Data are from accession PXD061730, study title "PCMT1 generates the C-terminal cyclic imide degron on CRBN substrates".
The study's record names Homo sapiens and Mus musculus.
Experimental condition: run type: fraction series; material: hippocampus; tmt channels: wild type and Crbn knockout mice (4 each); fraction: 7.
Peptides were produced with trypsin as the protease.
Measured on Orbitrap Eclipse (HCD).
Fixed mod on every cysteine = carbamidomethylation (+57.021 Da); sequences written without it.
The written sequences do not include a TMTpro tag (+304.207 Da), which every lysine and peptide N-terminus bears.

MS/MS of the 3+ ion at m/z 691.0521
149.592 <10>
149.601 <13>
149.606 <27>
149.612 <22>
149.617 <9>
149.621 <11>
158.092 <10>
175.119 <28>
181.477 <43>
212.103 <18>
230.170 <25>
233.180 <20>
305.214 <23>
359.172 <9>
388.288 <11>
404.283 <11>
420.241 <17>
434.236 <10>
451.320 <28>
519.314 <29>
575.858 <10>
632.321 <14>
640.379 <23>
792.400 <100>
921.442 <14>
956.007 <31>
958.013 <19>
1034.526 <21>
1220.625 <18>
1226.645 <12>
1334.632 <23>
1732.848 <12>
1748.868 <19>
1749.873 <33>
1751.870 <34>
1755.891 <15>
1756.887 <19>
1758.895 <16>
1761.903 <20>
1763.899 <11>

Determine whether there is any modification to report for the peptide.
None.

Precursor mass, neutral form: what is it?
Applying (m/z − 1.00728) × 3 yields 2070.134 Da.

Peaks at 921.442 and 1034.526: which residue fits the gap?
Delta = 113.084; match: leucine or isoleucine (L/I) (residue mass 113.084).

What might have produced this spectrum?
KGNEIEPNFSATR [99%]

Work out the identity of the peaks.
158.092 → y1-NH3
175.119 → y1
305.214 → whole tag
359.172 → PNF internal
434.236 → y4
519.314 → b4++
575.858 → b5++
640.379 → b6++
792.400 → y7
921.442 → y8
1034.526 → y9
1334.632 → y12

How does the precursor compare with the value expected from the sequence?
Theoretical m/z 691.0524; mass error -0.5 ppm.

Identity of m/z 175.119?
m/z 175.119 is y1: the last residue (R), charge 1+.

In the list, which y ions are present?
y1, y4, y7, y8, y9 and y12.